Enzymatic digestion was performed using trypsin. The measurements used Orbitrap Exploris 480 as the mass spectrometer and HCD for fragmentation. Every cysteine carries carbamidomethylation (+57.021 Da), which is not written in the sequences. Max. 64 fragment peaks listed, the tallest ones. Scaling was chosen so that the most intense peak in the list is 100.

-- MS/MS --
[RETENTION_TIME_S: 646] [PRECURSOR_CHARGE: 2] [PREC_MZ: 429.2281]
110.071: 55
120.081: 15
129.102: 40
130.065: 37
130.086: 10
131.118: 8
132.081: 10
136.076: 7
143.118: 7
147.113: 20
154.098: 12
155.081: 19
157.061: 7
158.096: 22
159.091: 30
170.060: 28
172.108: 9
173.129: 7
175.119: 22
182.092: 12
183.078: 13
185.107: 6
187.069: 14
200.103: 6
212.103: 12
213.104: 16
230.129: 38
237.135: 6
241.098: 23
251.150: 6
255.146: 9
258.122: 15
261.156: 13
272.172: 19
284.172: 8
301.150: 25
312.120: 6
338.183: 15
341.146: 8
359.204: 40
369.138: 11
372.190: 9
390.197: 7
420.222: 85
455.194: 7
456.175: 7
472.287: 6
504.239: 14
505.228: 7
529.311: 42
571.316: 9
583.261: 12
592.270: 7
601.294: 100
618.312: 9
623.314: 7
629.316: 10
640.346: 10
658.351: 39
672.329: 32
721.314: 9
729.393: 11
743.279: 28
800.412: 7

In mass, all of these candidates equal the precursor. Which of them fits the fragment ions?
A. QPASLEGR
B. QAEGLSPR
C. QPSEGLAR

Option B: QAEGLSPR.

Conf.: 99%
Peak labels: 420.22 -> prec-H2O++, 529.31 -> y5, 359.20 -> y3, 658.35 -> y6, 301.15 -> a3, 175.12 -> y1, 272.17 -> y2, 183.08 -> b2-NH3, 182.09 -> b2-H2O, 729.39 -> y7, 369.14 -> b4-NH3, 640.35 -> y6-H2O, 172.11 -> a2, 255.15 -> y2-NH3, 200.10 -> b2, 312.12 -> b3-NH3, 472.29 -> y4